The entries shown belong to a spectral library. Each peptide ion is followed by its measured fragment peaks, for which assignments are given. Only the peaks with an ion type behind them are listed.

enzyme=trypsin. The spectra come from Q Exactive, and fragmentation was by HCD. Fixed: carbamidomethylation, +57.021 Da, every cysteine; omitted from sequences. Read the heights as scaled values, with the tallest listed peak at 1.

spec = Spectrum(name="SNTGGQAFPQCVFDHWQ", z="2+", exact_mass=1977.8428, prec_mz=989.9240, x=[120.082,133.044,202.082,303.131,344.159,399.166,400.159,470.214,527.223,528.211,545.234,585.248,598.259,599.246,616.267,732.307,745.326,746.315,831.382,1198.514,1199.506,1216.523,1363.589,1434.620], RelativeIntensity=[0.07,0.05,0.11,0.06,0.06,0.05,0.06,0.17,0.08,0.07,0.06,0.07,0.12,0.18,0.09,0.16,0.08,0.15,0.05,0.07,0.08,1.00,0.25,0.17], ann=["immonium F","immonium C(cam)","b2+","b3+","internal TGGQ","b5-H2O+","internal FDH","y3+","b6-H2O+","b6-NH3+","b6+","y4+","b7-H2O+","b7-NH3+","b7+","y5+","b8-H2O+","b8-NH3+","y6+","y9-H2O+","y9-NH3+","y9+","y10+","y11+"])
P(correct): 99%

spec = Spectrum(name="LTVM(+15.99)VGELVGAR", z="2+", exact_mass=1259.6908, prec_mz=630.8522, x=[175.119,187.144,197.129,215.140,296.198,303.178,314.208,515.335,701.396,800.464,883.503,947.501,1046.567], RelativeIntensity=[0.39,0.30,0.26,0.33,0.21,0.17,0.15,0.14,1.00,0.77,0.25,0.42,0.14], ann=["y1+","a2+","b2-H2O+","b2+","b3-H2O+","y3+","b3+","y5+","y7+","y8+","y9-CH4SO+","y9+","y10+"])
P(correct): 99%